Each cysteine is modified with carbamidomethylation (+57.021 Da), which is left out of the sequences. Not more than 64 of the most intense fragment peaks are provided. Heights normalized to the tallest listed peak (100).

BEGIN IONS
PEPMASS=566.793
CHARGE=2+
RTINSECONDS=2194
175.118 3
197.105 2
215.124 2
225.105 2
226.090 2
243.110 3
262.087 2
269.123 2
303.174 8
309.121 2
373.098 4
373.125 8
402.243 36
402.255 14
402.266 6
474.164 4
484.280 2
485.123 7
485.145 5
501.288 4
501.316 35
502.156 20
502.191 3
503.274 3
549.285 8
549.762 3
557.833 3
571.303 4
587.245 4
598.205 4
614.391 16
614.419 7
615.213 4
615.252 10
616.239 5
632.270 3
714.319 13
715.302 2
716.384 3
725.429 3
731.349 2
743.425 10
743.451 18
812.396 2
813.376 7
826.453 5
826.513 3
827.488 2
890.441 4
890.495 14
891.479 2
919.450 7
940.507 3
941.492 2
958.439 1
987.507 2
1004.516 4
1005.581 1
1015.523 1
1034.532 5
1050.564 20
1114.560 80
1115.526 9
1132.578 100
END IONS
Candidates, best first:
1) QNM[+15.9949]ELVVQR (prob. 0.99)
Mods: oxidation on M3
Monoisotopic mass: 1131.5706 Da
Share of listed intensity explained: 51%
Bonds covered: 8 of 8
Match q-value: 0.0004
From protein: Vesicle-associated membrane protein 7 (D915_002216, A0A4E0RDV7)
Observed mass: 1131.571 Da
Fragment assignments:
mz,ion
175.118,y1
243.110,b2
303.174,y2
373.125,b3-NH3
402.243,y3
484.280,y4-NH3
501.316,y4
502.156,b4-NH3
614.391,y5
615.252,b5-NH3
632.270,b5
714.319,b6-NH3
725.429,y6-H2O
731.349,b6
743.451,y6
812.396,b7-H2O
813.376,b7-NH3
987.507,y8-NH3
1004.516,y8
1132.578,p

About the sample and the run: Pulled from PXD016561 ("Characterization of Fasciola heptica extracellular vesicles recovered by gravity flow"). Species sampled: Fasciola hepatica. Sample conditions: material: extracellular vesicles from excretory-secretory products; time: adult stage, 5 h culture; extract: gravity flow dialysis isolation. Protein cleavage by trypsin.